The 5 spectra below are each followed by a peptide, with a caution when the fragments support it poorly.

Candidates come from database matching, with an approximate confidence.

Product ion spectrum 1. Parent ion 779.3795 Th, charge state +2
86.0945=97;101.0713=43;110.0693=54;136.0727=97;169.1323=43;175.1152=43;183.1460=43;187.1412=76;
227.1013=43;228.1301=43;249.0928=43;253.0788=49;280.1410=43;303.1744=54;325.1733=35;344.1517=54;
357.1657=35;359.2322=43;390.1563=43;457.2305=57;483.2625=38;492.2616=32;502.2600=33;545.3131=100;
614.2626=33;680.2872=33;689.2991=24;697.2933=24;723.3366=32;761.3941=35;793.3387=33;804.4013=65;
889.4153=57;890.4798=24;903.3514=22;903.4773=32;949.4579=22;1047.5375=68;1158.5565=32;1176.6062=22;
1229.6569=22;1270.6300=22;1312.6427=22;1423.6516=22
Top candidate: SSLAFDTLYAEGQR (doubtful)
Fragment assignments: 86.0945 immonium L/I, 101.0713 immonium Q, 303.1744 y2, 723.3366 y6, 1270.6300 y11

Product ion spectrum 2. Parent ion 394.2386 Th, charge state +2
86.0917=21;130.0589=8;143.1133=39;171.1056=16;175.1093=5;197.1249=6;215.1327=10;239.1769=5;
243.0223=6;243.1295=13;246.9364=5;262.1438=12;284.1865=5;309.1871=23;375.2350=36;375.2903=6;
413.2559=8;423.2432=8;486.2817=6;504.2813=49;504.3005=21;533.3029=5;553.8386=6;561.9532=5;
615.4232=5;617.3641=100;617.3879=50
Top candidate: GIIELSR (doubtful); else GILELSR (doubtful)
The sequence fits with Ile and with Leu.
Fragment assignments for the first candidate: 309.1871 y5²⁺, 375.2350 y3, 504.2813 y4, 617.3641 y5

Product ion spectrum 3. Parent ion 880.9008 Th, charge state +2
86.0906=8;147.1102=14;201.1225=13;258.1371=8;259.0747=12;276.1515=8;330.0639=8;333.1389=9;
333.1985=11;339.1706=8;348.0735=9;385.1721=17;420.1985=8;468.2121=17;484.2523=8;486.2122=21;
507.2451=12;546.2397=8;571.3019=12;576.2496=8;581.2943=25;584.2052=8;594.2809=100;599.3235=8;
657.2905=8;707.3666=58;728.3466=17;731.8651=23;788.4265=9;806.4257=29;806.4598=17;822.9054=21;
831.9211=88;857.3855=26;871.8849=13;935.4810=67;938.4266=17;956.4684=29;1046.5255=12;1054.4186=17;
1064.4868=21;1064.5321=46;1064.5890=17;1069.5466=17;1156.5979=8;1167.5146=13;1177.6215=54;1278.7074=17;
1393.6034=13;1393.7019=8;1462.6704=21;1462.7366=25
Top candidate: SLSDT(ph)LEEVLSSSGEK (tentative); else SLS(ph)DTLEEVLSSSGEK (doubtful)
Positional isomers that this scan does not fully resolve.
Protein match: Uncharacterized protein YqjD (yqjD, P64583)
Fragment assignments for the first candidate: 147.1102 y1, 201.1225 b2, 276.1515 y2, 385.1721 b4-H2O, 486.2122 b5-H3PO4, 507.2451 y5, 584.2052 b5, 594.2809 y6, 707.3666 y7, 728.3466 b7-H3PO4, 788.4265 y8-H2O, 806.4257 y8, 831.9211 precursor-H3PO4²⁺, 857.3855 b8-H3PO4, 871.8849 precursor-H2O²⁺, 935.4810 y9, 956.4684 b9-H3PO4, 1054.4186 b9, 1069.5466 b10-H3PO4, 1167.5146 b10, 1462.6704 y14-H3PO4

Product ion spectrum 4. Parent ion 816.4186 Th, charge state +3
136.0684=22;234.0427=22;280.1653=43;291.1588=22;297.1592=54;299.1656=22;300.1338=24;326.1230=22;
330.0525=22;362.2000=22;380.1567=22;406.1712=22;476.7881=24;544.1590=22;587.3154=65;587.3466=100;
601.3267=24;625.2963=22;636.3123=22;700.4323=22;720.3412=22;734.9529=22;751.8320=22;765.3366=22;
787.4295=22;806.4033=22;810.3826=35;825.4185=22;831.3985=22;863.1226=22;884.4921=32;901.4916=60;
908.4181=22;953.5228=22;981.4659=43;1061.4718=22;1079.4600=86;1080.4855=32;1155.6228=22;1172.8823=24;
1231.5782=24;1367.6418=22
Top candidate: S(ph)QTVHFQGNPVTVANSIPQAGSK (fairly confident)
Mods: phosphorylation on S1
Calculated monoisotopic mass: 2446.1642 Da
Protein match: Thiol peroxidase (tpx, P0A864)
Fragment assignments: 362.2000 y4, 587.3154 y6, 765.3366 b14-NH3²⁺, 787.4295 y8, 810.3826 precursor-H2O³⁺, 825.4185 b16-H3PO4²⁺, 901.4916 y9, 981.4659 b9-H3PO4, 1155.6228 y12-NH3

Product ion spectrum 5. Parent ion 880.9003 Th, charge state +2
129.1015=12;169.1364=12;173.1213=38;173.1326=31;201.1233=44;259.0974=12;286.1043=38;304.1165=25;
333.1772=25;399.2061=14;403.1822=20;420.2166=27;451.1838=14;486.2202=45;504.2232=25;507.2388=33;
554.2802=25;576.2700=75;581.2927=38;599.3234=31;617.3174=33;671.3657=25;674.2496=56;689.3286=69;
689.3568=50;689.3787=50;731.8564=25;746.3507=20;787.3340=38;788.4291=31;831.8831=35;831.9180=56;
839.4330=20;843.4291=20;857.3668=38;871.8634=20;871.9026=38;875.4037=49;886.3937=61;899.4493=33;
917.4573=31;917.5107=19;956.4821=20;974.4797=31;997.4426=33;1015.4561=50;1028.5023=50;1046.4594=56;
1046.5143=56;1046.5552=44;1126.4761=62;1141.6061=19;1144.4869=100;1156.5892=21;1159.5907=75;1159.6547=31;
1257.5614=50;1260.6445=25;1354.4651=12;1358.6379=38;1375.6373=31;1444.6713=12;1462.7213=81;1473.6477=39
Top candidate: SLSDTLEEVLS(ph)SSGEK (leaning); else SLSDTLEEVLSS(ph)SGEK (doubtful); else SLSDTLEEVLSSS(ph)GEK (doubtful)
Positional isomers that this scan does not fully resolve.
Protein match: Uncharacterized protein YqjD (yqjD, P64583)
Fragment assignments for the first candidate: 129.1015 y1-H2O, 201.1233 b2, 286.1043 int(SDT-H2O), 304.1165 int(SDT), 333.1772 y3, 403.1822 b4, 420.2166 y4, 486.2202 b5-H2O, 504.2232 b5, 507.2388 y5, 576.2700 y6-H3PO4, 617.3174 b6, 674.2496 y6, 689.3568 y7-H3PO4, 731.8564 y14-H3PO4²⁺, 746.3507 b7, 787.3340 y7, 788.4291 y8-H3PO4, 831.9180 precursor-H3PO4²⁺, 871.9026 precursor-H2O²⁺, 875.4037 b8, 886.3937 y8, 917.4573 y9-H3PO4, 974.4797 b9, 997.4426 y9-H2O, 1046.5143 y10-H3PO4, 1126.4761 y10-H2O, 1144.4869 y10, 1156.5892 b11-H3PO4, 1159.5907 y11-H3PO4, 1257.5614 y11, 1260.6445 y12-H3PO4, 1375.6373 y13-H3PO4, 1473.6477 y13

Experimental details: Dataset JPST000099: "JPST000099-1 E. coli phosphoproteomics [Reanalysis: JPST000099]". The specimen is from Escherichia coli. Peptides were generated by digestion with trypsin. Instrument | TripleTOF 5600.